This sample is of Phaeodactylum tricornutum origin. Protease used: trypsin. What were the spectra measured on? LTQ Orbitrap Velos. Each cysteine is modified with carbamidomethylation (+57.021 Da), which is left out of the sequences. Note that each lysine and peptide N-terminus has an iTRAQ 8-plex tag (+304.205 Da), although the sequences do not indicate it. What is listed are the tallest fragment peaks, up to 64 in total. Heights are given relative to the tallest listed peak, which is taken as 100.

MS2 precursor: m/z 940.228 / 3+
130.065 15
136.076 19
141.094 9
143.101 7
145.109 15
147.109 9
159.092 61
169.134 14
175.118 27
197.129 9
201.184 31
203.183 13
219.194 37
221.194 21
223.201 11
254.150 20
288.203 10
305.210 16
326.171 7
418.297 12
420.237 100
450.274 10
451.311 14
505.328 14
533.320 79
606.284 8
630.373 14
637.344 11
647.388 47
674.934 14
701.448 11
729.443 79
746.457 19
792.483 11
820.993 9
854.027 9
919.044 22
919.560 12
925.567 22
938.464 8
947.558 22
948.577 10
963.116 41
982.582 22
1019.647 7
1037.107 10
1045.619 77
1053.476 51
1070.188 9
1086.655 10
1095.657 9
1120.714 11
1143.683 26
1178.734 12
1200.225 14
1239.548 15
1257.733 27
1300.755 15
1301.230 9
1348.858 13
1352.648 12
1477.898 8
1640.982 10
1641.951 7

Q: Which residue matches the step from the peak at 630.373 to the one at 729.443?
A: Spacing 99.070 -> valine (V), residue mass 99.068.

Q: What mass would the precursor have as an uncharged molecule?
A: Evaluating 3 × (m/z − 1.00728) gives 2817.662 Da.

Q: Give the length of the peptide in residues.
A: Number of residues: 20.

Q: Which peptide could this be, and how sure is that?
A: DLPVPVGPVYEGLKVPVYLR, probability 0.99

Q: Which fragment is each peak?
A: 420.237: b1+ | 729.443: b4+ | 533.320: b2+ | 1045.619: y16++ | 647.388: y5+ | 1257.733: b18-NH3++ | 175.118: y1+ | 1143.683: y18++ | 919.044: y13++ | 982.582: b7+ | 925.567: b6+ | 947.558: y14++ | 254.150: PVG internal | 136.076: imm(Y) | 746.457: y6+ | 305.210: whole tag | 674.934: y9++ | 169.134: PV-CO internal | 505.328: a2+ | 630.373: b3+ | 1200.225: y19++ | 1348.858: y9+ | 1178.734: y7+ | 701.448: a4+ | 450.274: PVPVG internal | 1640.982: y11+ | 288.203: y2+ | 1037.107: b14++ | 1086.655: b15++ | 820.993: y11++ | 197.129: PV internal | 1477.898: y10+

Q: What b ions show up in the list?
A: b1, b2, b3, b4, b6, b7, b14 and b15.

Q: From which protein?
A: Uncharacterized protein (PTTT1_LOCUS23748, A0A8J9S9J5), residues 255 to 274.

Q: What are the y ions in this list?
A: y1, y2, y5, y6, y7, y9, y10, y11, y13, y14, y16, y18 and y19.